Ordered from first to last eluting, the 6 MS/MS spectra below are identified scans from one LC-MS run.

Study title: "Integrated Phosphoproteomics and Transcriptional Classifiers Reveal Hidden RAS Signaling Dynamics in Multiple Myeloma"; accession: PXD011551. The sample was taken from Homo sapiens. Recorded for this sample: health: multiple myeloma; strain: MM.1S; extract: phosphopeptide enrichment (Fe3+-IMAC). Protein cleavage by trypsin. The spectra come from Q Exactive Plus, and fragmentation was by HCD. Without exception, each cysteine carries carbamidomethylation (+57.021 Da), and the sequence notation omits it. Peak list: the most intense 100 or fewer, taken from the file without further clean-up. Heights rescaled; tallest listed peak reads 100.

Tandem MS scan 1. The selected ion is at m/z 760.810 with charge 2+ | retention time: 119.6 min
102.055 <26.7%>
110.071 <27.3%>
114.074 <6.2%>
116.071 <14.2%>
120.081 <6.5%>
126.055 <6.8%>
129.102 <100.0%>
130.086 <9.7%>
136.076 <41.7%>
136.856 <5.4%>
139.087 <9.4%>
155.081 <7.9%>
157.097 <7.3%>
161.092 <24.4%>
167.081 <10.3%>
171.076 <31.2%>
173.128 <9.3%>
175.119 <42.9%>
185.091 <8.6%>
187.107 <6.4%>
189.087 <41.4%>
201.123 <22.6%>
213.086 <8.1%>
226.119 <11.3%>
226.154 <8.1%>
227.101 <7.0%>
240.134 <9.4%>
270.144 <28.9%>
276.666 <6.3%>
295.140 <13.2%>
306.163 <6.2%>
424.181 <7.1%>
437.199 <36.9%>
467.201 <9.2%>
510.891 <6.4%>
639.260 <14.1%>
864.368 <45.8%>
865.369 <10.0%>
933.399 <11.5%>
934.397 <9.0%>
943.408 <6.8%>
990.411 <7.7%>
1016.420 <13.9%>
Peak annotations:
175.119: y1+
306.163: y2+
437.199: y3+
639.260: y5+
864.368: y7+
189.087: b2+
467.201: y8-H3PO4++
171.076: b2-H2O+
270.144: b3-H2O+
161.092: a2+
173.128: internal VT-CO
187.107: internal SV
201.123: internal VT
226.119: internal PQ
865.369: y7+ M+1
Proposed sequence: TSVTTS(ph)PQSDMMR
P(correct): 0.95
Backbone bonds with an ion: 6 of 12

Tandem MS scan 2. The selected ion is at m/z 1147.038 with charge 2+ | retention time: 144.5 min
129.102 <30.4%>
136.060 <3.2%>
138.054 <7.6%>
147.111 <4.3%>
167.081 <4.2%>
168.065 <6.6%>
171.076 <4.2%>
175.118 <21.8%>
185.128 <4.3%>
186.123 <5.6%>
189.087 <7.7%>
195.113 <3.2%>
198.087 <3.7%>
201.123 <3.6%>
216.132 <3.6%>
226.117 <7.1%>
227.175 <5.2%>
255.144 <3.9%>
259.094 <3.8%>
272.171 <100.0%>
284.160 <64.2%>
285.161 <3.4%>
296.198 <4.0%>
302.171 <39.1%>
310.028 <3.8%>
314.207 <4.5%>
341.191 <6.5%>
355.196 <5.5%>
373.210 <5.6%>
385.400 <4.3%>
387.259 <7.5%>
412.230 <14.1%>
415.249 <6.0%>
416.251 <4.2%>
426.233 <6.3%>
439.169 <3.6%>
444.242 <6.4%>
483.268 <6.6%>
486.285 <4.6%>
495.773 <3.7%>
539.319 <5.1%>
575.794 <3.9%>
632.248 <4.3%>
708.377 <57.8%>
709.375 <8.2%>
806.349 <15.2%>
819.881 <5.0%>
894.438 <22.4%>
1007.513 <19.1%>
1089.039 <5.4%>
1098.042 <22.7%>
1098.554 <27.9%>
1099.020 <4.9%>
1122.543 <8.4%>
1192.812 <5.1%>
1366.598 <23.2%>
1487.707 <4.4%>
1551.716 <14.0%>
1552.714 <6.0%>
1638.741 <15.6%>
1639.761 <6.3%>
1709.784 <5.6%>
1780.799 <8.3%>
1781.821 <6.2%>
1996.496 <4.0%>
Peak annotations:
175.118: y1+
272.171: y2+
439.169: y3+
806.349: y7+
189.087: b2+
302.171: b3+
415.249: b4+
486.285: b5+
1487.707: b15+
255.144: y2-NH3+
341.191: y3-H3PO4+
412.230: y4-H3PO4+
483.268: y5-H3PO4+
708.377: y7-H3PO4+
894.438: y9-H3PO4+
1007.513: y10-H3PO4+
1122.543: y11-H3PO4+
1366.598: y13-H3PO4+
1551.716: y15-H3PO4+
1638.741: y16-H3PO4+
819.881: y16-H3PO4++
1709.784: y17-H3PO4+
171.076: b2-H2O+
284.160: b3-H2O+
539.319: b6-H2O+
387.259: a4+
1098.042: p-H3PO4++
185.128: internal IA
186.123: internal GK
201.123: internal SL
226.117: internal PQ
227.175: internal LI
296.198: internal SLI-H2O
314.207: internal SLI
285.161: b3-H2O+ M+1
709.375: y7-H3PO4+ M+1
1552.714: y15-H3PO4+ M+1
Proposed sequence: TSLIAASGKEDDLGEPQAAS(ph)PR
P(correct): 0.99
Backbone bonds with an ion: 8 of 21; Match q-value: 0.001

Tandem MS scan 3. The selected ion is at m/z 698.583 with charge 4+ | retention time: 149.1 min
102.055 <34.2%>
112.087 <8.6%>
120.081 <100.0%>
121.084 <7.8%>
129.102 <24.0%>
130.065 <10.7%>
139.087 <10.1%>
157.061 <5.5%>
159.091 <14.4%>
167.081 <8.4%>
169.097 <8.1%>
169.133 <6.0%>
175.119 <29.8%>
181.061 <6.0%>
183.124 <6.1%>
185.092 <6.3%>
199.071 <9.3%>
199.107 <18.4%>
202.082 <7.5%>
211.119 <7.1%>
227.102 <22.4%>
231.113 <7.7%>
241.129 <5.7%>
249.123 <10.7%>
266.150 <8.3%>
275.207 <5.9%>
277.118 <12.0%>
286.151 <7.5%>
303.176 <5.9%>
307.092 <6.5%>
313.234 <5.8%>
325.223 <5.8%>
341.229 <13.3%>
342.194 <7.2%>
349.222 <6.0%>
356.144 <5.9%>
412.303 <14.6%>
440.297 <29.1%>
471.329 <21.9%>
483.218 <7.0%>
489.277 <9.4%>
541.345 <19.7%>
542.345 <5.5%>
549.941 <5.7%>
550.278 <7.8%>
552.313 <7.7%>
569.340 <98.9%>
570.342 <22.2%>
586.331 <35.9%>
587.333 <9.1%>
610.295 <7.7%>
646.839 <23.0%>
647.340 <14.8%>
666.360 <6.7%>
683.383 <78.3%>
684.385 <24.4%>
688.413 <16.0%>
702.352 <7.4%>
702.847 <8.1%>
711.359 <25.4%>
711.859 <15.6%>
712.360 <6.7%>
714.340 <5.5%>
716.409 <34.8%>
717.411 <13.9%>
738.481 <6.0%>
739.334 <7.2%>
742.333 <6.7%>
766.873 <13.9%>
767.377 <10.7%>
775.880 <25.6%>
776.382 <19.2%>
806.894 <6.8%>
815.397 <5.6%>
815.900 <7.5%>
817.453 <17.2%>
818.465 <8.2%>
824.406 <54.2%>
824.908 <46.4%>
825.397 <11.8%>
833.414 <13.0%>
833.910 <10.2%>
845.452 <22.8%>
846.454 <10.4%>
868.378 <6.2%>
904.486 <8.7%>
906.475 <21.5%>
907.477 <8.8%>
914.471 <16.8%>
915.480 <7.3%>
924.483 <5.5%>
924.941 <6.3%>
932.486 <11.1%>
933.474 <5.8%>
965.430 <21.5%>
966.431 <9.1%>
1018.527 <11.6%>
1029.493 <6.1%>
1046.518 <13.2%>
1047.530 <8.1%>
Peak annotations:
175.119: y1+
303.176: y2+
489.277: y4+
586.331: y5+
683.383: y6+
342.194: y6++
341.229: b3+
440.297: b4+
569.340: b5+
716.409: b6+
845.452: b7+
932.486: b8+
1046.518: b9+
286.151: y2-NH3+
666.360: y6-NH3+
906.475: y9-H3PO4+
646.839: y12-H3PO4++
711.359: y13-H3PO4++
775.880: y14-H3PO4++
824.406: y15-H3PO4++
924.941: y17-H3PO4++
211.119: b2-NH3+
552.313: b5-NH3+
914.471: b8-H2O+
1029.493: b9-NH3+
313.234: a3+
412.303: a4+
541.345: a5+
688.413: a6+
817.453: a7+
904.486: a8+
1018.527: a9+
167.081: internal PS-H2O
185.092: internal PS
199.107: internal PE-CO
202.082: internal SN
227.102: internal PE
249.123: internal EF-CO
277.118: internal EF
356.144: internal PEE
742.333: internal PEETRE
102.055: imm E
112.087: imm R-NH3
120.081: imm F
121.084: imm F M+1
542.345: a5+ M+1
570.342: b5+ M+1
587.333: y5+ M+1
647.340: y12-H3PO4++ M+1
684.385: y6+ M+1
711.859: y13-H3PO4++ M+1
712.360: y13-H3PO4++ M+2
717.411: b6+ M+1
776.382: y14-H3PO4++ M+1
824.908: y15-H3PO4++ M+1
846.454: b7+ M+1
907.477: y9-H3PO4+ M+1
915.480: b8-H2O+ M+1
1047.530: b9+ M+1
Proposed sequence: RALVEFESNPEETREPGS(ph)PPSVQR
P(correct): 0.95
Backbone bonds with an ion: 12 of 23

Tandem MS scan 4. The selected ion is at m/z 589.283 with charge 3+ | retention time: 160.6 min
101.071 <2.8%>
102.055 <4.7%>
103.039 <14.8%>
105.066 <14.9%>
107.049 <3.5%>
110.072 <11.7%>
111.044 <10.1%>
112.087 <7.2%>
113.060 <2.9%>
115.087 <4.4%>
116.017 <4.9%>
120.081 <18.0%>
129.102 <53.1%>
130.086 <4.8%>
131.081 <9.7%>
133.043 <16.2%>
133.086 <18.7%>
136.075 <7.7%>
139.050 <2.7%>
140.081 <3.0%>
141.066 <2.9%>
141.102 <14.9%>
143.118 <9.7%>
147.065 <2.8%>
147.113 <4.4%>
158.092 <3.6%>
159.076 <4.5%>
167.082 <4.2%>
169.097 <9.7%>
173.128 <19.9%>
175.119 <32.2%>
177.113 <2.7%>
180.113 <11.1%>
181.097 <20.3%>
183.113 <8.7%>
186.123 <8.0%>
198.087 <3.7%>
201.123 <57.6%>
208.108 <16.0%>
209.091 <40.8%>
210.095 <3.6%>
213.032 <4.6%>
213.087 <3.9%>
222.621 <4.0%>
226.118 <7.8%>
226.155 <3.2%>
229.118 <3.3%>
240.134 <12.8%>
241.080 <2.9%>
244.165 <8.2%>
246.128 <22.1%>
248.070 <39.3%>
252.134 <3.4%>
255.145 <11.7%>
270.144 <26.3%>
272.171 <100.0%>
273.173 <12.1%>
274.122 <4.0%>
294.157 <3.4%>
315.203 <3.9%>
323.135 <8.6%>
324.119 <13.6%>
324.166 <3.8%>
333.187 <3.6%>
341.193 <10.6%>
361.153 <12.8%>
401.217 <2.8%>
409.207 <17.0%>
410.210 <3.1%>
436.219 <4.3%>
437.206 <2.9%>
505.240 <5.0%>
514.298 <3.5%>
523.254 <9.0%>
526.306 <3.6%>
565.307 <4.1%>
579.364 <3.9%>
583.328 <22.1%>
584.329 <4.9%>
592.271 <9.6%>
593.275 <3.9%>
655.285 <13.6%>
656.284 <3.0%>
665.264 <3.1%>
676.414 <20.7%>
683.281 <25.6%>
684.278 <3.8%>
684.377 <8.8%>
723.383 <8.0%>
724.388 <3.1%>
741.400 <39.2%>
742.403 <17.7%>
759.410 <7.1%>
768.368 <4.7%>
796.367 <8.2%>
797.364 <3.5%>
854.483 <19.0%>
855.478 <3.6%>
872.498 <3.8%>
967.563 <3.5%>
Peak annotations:
175.119: y1+
272.171: y2+
226.118: b2+
796.367: b15++
158.092: y1-NH3+
255.145: y2-NH3+
341.193: y3-H3PO4+
526.306: y5-H3PO4+
583.328: y6-H3PO4+
684.377: y7-H3PO4+
741.400: y8-H3PO4+
854.483: y9-H3PO4+
967.563: y10-H3PO4+
208.108: b2-H2O+
209.091: b2-NH3+
323.135: b3-H2O+
324.119: b3-NH3+
436.219: b4-H2O+
437.206: b4-NH3+
523.254: b5-H2O+
683.281: b6-H2O+
101.071: a1+
361.153: internal ISC
112.087: imm R-NH3
133.043: imm C(cam)
210.095: b2-NH3+ M+1
273.173: y2+ M+1
584.329: y6-H3PO4+ M+1
684.278: b6-H2O+ M+1
742.403: y8-H3PO4+ M+1
Proposed sequence: QPDISCILGTGGKS(ph)PR
P(correct): 0.99
Backbone bonds with an ion: 3 of 15

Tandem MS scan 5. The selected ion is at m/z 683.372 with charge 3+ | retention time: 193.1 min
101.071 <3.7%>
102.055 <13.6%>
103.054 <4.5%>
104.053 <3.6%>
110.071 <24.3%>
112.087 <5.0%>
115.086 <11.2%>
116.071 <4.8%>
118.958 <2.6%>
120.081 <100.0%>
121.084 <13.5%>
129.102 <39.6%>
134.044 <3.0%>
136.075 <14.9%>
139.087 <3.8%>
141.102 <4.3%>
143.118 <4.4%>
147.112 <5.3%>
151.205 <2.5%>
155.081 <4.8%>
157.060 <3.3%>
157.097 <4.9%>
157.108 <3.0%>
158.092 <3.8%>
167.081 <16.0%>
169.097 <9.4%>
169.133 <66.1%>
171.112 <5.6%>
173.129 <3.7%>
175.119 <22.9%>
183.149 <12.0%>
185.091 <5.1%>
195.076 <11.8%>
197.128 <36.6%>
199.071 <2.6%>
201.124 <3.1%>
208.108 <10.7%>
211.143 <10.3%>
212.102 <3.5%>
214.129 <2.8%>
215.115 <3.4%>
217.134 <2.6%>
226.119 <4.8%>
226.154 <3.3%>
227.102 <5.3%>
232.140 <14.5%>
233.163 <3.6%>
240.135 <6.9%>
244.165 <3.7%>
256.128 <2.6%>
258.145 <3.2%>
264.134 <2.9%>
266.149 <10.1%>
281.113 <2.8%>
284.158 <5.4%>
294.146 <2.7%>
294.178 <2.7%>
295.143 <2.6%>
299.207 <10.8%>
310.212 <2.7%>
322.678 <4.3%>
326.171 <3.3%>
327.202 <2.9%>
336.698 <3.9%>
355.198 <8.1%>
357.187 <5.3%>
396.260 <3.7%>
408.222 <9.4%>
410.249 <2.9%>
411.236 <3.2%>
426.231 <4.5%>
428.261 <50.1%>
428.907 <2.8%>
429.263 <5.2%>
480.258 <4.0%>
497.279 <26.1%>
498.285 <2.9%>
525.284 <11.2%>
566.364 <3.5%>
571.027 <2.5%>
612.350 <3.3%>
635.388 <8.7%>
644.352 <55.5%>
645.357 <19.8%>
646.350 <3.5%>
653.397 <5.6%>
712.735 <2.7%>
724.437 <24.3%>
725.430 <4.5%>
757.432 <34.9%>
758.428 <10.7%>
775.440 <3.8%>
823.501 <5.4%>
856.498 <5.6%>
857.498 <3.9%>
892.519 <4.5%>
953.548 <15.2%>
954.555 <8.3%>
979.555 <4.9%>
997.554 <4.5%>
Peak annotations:
175.119: y1+
232.140: y2+
428.261: y4+
299.207: b3+
396.260: b4+
566.364: b6+
653.397: b7+
327.202: b7++
724.437: b8+
823.501: b9+
157.108: y1-H2O+
158.092: y1-NH3+
214.129: y2-H2O+
215.115: y2-NH3+
410.249: y4-H2O+
411.236: y4-NH3+
497.279: y5-H3PO4+
644.352: y6-H3PO4+
322.678: y6-H3PO4++
757.432: y7-H3PO4+
856.498: y8-H3PO4+
953.548: y9-H3PO4+
169.097: b2-NH3+
141.102: b3-H2O++
635.388: b7-H2O+
892.519: b10-H2O+
979.555: b11-H2O+
129.102: internal VG-CO
143.118: internal GL-CO
157.097: internal VG
167.081: internal SP-H2O
169.133: internal PV-CO
171.112: internal GL
183.149: internal LP-CO
185.091: internal SP
197.128: internal PV
211.143: internal LP
240.135: internal LGS-H2O
258.145: internal LGS
266.149: internal SPV-H2O
284.158: internal SPV
310.212: internal PVL
355.198: internal PLGS
426.231: internal PLGSA
112.087: imm R-NH3
120.081: imm F
121.084: imm F M+1
429.263: y4+ M+1
498.285: y5-H3PO4+ M+1
645.357: y6-H3PO4+ M+1
857.498: y8-H3PO4+ M+1
954.555: y9-H3PO4+ M+1
Proposed sequence: KGLPLGSAVSSPVLFS(ph)PVGR
P(correct): 0.99
Backbone bonds with an ion: 9 of 19; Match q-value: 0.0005

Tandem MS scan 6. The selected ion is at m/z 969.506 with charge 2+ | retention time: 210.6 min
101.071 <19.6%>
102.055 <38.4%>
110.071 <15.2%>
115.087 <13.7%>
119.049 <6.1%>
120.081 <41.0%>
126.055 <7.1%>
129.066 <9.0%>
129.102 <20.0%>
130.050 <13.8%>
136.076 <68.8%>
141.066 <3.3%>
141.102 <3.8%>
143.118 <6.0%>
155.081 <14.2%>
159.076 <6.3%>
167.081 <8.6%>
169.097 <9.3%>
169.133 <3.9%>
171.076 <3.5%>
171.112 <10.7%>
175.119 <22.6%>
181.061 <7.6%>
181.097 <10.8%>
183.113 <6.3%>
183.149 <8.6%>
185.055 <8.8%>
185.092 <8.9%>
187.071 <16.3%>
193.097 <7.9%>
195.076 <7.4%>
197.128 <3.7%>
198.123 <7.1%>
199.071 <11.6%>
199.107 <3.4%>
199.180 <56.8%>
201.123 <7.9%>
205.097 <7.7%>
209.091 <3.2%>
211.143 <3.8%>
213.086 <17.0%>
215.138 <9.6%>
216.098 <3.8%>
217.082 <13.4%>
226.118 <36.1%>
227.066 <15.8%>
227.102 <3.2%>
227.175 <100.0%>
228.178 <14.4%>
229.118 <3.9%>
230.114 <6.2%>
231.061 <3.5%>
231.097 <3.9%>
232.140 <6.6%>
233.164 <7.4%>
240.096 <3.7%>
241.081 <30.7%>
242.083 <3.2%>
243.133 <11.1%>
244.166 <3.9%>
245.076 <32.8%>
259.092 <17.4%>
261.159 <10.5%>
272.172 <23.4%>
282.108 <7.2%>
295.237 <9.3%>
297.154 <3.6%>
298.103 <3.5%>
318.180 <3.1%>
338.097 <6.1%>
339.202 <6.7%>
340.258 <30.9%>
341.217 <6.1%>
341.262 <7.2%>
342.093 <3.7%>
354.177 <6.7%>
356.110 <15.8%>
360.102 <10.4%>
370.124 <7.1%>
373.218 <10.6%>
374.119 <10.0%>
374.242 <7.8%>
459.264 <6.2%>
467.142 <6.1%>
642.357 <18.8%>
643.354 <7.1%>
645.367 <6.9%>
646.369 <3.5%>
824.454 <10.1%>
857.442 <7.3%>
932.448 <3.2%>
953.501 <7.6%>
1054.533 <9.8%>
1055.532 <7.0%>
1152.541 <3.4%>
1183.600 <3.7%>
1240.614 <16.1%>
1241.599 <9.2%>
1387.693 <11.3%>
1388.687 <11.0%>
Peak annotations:
175.119: y1+
272.172: y2+
373.218: y3+
642.357: y6+
227.175: b2+
340.258: b3+
824.454: y8-H3PO4+
953.501: y9-H3PO4+
1183.600: y11-H3PO4+
1240.614: y12-H3PO4+
1387.693: y13-H3PO4+
199.180: a2+
318.180: internal LFG
374.242: internal LLF
102.055: imm E
120.081: imm F
228.178: b2+ M+1
341.262: b3+ M+1
643.354: y6+ M+1
1388.687: y13-H3PO4+ M+1
Proposed sequence: ILLLFGETELS(ph)PTATPR
P(correct): 0.98
Backbone bonds with an ion: 6 of 16